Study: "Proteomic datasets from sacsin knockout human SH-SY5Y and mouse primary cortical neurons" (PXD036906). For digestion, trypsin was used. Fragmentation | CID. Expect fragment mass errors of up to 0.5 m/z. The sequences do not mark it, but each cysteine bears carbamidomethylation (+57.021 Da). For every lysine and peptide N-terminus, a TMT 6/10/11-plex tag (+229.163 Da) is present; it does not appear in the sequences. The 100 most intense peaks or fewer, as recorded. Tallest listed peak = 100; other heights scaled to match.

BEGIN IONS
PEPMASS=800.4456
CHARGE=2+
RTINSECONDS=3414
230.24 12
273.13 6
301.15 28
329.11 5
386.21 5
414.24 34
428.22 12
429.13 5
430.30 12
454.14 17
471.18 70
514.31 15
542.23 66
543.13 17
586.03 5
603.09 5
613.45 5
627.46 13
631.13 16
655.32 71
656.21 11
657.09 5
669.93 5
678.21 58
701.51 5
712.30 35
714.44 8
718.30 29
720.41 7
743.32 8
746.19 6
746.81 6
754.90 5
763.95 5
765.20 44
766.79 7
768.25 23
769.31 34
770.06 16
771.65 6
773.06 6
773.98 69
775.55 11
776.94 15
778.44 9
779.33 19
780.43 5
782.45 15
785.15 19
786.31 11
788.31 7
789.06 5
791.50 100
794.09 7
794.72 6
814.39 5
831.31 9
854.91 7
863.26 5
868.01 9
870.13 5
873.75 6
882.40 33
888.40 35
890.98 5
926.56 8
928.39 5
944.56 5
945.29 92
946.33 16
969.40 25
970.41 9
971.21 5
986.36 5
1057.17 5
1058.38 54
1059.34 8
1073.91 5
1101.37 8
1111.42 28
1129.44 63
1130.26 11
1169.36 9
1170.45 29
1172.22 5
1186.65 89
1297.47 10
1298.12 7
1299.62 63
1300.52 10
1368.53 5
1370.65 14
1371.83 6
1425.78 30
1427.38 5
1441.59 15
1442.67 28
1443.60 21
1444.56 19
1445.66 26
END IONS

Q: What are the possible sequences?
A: ALGALGGLSCPAQR
Chance of being right: 0.99
Lower-ranked matches: n/a

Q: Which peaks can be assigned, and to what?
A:
m/z 273.13: a1
m/z 301.15: b1
m/z 386.21: a2
m/z 414.24: b2
m/z 454.14: y4-NH3 or b3-NH3
m/z 471.18: y4 or b3
m/z 514.31: a4
m/z 542.23: b4
m/z 543.13: b4 M+1
m/z 627.46: a5
m/z 631.13: y5
m/z 655.32: b5
m/z 656.21: b5 M+1
m/z 712.30: b6
m/z 718.30: y6
m/z 769.31: b7
m/z 791.50: precursor-H2O++
m/z 814.39: y7-NH3
m/z 831.31: y7
m/z 882.40: b8
m/z 888.40: y8
m/z 928.39: y9-NH3
m/z 945.29: y9
m/z 946.33: y9 M+1
m/z 969.40: b9
m/z 970.41: b9 M+1
m/z 1058.38: y10
m/z 1059.34: y10 M+1
m/z 1111.42: b10-H2O or y11-H2O
m/z 1129.44: y11
m/z 1130.26: y11 M+1
m/z 1169.36: y12-NH3
m/z 1186.65: y12
m/z 1297.47: b12
m/z 1299.62: y13
m/z 1300.52: y13 M+1
m/z 1425.78: b13